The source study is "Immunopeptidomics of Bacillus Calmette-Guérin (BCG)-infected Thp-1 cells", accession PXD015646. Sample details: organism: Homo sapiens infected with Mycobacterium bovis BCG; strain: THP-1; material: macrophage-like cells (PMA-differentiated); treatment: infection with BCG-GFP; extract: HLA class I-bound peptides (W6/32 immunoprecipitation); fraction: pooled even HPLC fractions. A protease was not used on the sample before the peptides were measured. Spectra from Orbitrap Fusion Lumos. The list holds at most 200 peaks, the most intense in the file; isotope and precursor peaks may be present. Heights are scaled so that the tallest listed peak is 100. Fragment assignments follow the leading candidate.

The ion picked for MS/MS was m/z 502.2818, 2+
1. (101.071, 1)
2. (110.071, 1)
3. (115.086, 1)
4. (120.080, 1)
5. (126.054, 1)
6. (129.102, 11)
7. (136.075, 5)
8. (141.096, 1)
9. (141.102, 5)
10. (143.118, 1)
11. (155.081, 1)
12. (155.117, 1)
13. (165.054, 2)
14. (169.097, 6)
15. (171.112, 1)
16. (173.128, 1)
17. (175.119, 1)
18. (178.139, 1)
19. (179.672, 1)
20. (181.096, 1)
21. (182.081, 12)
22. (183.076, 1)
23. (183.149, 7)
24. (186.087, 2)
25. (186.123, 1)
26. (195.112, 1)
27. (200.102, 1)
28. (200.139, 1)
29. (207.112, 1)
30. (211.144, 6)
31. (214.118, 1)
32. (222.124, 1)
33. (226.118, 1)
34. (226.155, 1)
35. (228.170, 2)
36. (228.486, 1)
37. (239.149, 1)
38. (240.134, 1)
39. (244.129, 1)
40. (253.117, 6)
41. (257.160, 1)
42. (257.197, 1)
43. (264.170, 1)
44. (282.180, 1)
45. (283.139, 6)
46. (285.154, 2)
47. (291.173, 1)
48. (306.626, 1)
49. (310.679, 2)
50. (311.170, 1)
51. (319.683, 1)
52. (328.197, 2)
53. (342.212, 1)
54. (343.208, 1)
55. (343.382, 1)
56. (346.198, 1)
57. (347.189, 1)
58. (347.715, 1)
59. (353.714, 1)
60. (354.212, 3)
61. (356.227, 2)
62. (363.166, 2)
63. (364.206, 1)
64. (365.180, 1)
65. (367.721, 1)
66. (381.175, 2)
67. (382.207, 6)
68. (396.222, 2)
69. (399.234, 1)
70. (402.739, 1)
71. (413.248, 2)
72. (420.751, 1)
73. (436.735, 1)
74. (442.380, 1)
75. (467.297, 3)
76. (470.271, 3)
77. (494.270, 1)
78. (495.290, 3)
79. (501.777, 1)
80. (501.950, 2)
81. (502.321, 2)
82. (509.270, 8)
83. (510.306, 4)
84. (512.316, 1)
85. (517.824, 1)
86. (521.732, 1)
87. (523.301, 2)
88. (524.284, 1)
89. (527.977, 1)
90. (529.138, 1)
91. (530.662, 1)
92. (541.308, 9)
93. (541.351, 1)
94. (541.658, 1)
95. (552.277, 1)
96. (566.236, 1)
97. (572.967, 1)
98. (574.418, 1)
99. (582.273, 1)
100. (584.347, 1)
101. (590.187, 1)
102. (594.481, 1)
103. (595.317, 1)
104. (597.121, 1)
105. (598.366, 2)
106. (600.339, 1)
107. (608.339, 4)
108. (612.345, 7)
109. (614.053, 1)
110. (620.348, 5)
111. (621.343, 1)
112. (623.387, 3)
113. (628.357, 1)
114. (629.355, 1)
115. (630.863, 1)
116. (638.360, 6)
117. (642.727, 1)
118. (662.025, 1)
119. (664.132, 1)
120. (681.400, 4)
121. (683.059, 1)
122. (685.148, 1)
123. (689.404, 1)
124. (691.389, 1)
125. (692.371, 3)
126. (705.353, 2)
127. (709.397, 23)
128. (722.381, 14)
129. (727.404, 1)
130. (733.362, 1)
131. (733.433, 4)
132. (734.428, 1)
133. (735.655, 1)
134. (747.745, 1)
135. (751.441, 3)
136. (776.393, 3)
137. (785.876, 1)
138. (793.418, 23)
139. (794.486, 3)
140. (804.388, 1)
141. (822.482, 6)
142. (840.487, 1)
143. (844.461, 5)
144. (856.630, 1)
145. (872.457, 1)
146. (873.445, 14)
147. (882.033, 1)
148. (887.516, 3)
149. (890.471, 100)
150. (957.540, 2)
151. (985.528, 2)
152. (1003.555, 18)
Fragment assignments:
- 182.081: y1
- 253.117: y2
- 381.175: y3
- 509.270: y4
- 608.339: y5
- 722.381: y6
- 793.418: y7
- 890.471: y8
- 211.144: b2
- 282.180: b3
- 396.222: b4
- 495.290: b5
- 623.387: b6
- 751.441: b7
- 822.482: b8
- 363.166: y3-H2O
- 705.353: y6-NH3
- 776.393: y7-NH3
- 873.445: y8-NH3
- 264.170: b3-H2O
- 733.433: b7-H2O
- 402.739: b8-H2O++
- 183.149: a2
- 467.297: a5
- 794.486: a8
- 1003.555: precursor
- 141.102: int PA-CO
- 169.097: int PA
- 186.087: int AN
- 186.123: int NV-CO
- 200.102: int QA
- 214.118: int NV
- 228.170: int VK
- 257.160: int KQ
- 283.139: int PAN
- 285.154: int ANV
- 328.197: int KQA
- 342.212: int NVK
- 356.227: int VKQ
- 382.207: int PANV
- 413.248: int ANVK
- 470.271: int NVKQ
- 638.360: int PANVKQ
- 101.071: immonium Q
- 136.075: immonium Y
Hits:
1) LPANVKQAY | confident
Calculated monoisotopic mass: 1002.5498 Da
Bond coverage: 8 of 8
Protein: Protein scribble homolog (SCRIB, Q14160)
Location: 1313-1321